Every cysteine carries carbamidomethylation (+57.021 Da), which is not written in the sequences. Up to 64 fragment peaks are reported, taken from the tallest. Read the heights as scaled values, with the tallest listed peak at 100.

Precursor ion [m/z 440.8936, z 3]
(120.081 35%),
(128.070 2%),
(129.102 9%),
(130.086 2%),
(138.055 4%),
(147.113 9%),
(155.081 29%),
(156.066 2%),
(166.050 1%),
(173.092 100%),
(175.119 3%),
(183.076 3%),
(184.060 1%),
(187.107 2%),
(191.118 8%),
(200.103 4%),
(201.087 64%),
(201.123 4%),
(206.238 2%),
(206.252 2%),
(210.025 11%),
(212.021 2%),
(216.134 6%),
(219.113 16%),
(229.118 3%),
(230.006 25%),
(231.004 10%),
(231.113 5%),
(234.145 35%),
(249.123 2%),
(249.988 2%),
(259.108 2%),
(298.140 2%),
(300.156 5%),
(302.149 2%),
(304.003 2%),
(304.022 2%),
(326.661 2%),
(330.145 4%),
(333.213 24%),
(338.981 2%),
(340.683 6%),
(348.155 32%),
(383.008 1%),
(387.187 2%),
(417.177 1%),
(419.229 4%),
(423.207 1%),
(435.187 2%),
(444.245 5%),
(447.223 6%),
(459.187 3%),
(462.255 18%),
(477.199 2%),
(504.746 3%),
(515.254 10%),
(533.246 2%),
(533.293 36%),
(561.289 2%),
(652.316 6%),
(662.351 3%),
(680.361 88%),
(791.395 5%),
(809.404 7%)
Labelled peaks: 175.119: y1+, 515.254: y4+, 652.316: y5+, 326.661: y5++, 504.746: y8++, 561.289: y9++, 200.103: b2+, 249.123: y4-H2O++, 183.076: b2-NH3+
Candidate peptides:
* AQLDLQHPQDR (90%)
Formula: C55H89N19O19; Theoretical neutral mass: 1319.6582 Da; Precursor mass error: +0.6 ppm; Bond coverage: 5 of 10; Protein's organism: Homo sapiens; Order taken from the database: A1-Q2, D4-Q6, P8-D10

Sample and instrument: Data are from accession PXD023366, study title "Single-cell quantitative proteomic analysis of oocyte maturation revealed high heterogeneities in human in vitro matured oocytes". The material is from Homo sapiens. Digestion of the proteins employed trypsin. MS2 spectra: HCD, acquired on Q Exactive HF.